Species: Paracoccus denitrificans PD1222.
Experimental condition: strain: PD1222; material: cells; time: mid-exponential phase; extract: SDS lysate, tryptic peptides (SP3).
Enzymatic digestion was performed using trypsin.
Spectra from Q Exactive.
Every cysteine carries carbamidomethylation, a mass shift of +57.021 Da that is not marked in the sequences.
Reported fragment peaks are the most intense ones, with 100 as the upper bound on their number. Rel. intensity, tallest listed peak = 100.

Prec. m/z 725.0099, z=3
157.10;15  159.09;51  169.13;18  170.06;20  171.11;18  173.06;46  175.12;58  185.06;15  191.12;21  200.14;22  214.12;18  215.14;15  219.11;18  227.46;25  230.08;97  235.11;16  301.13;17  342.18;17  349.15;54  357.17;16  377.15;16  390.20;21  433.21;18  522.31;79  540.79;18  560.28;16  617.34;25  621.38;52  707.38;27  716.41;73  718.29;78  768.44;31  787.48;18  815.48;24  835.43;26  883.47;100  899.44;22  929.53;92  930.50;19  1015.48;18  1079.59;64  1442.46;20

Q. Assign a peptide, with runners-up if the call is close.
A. DGGFPPFNM[+15.9949]DPVDFVALYR
Est. probability: 99%

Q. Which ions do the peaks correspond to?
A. 883.47 -> y7 | 230.08 -> b3 | 522.31 -> y4 | 718.29 -> PPFNM[+15.9949]D internal | 1079.59 -> y9 | 175.12 -> y1 | 349.15 -> a4 | 621.38 -> y5 | 173.06 -> b2 | 768.44 -> y6 | 433.21 -> DFVA internal | 342.18 -> FPP internal | 377.15 -> b4